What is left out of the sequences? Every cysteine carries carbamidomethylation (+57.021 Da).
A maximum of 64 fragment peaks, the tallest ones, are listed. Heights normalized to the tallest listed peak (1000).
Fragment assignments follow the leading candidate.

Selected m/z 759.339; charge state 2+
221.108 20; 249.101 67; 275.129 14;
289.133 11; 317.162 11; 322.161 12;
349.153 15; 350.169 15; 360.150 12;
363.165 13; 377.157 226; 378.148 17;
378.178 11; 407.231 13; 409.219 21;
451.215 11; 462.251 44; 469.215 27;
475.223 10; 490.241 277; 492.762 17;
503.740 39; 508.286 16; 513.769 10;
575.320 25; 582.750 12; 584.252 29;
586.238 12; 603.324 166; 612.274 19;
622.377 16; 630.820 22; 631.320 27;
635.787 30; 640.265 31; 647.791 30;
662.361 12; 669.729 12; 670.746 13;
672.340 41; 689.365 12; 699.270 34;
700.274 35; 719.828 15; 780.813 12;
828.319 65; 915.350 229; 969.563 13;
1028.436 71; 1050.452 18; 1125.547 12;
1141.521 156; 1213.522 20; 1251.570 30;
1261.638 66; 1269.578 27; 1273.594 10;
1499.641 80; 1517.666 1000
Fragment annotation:
* 584.25 = y4
* 699.27 = y5 +D
* 828.32 = y6 +E
* 915.35 = y7 +S
* 1028.44 = y8 +L
* 1141.52 = y9 +L
* 1269.58 = y10 +Q
* 249.10 = b2 +(pyro)-QH
* 377.16 = b3 +Q
* 490.24 = b4 +L
* 603.32 = b5 +L
* 289.13 = y2-NH3
* 451.22 = y3-H2O
* 1251.57 = y10-H2O
* 672.34 = b6-H2O
* 1517.67 = precursor
Peptide call: (pyro)-QHQLLSEDDYMR
Match confidence: 99%
PTMs: cyclisation to pyroglutamate on the N-terminus; Intensity explained: 73%; Cleavages seen: 7 of 11; Species: Caulobacter vibrioides; Residues whose order the peaks leave open: Q1-H2, D9-R12

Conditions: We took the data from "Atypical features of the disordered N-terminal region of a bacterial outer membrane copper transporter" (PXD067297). Species sampled: Caulobacter vibrioides NA1000. Sample conditions: strain: NA1000; medium: PYE. enzyme=trypsin. Mass spectrometer used: timsTOF Pro.